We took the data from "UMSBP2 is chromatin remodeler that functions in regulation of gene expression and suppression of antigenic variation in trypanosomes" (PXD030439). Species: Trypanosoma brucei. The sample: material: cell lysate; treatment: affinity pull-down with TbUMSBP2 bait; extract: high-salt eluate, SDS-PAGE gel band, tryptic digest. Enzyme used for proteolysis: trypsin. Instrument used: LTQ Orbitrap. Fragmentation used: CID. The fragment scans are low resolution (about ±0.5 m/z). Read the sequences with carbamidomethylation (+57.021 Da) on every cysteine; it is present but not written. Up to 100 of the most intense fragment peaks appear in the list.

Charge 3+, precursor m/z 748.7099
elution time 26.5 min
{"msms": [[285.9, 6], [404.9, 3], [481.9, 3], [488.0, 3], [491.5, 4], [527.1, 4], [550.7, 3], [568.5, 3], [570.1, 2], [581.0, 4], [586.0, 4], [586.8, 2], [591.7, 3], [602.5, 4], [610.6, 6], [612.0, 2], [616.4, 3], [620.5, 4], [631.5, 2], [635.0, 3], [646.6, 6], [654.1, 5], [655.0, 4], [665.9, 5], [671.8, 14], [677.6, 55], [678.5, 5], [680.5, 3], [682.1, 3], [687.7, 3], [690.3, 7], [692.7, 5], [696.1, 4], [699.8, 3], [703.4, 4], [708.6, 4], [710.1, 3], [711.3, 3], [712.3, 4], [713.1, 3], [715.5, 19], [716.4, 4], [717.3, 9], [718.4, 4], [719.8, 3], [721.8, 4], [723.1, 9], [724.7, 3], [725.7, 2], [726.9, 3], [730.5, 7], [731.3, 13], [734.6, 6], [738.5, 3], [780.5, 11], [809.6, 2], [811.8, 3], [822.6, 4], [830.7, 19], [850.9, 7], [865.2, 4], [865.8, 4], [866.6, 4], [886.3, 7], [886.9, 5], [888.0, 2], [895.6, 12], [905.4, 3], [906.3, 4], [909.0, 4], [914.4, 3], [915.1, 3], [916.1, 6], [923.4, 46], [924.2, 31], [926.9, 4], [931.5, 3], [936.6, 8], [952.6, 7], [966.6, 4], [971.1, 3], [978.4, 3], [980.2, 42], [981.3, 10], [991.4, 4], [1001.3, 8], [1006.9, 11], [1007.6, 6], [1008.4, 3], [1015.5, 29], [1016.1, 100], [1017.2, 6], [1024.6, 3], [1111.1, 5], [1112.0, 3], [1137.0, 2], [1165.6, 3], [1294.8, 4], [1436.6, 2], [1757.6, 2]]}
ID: TIALGETHQSAQAAGWMSEKK [confident]
Precursor error: +3.3 ppm | Intensity explained: 34% | Protein match: Trans sialidase, putative (Tb05.29K2.440, Q57VW9) | Organism: Trypanosoma brucei | Order not fixed by the main ion series: G5-E6, T7-Q12, W16-K21
Peak assignments: 671.8 (y19-17^3 or y19-18^3); 677.6 (y19^3); 690.3 (b14^2); 715.5 (y20^3); 830.7 (y15^2); 923.4 (y17^2); 936.6 (y8); 980.2 (y18^2); 1006.9 (y19-18^2 or y19-17^2); 1007.6 (y9); 1015.5 (y19^2); 1436.6 (b15)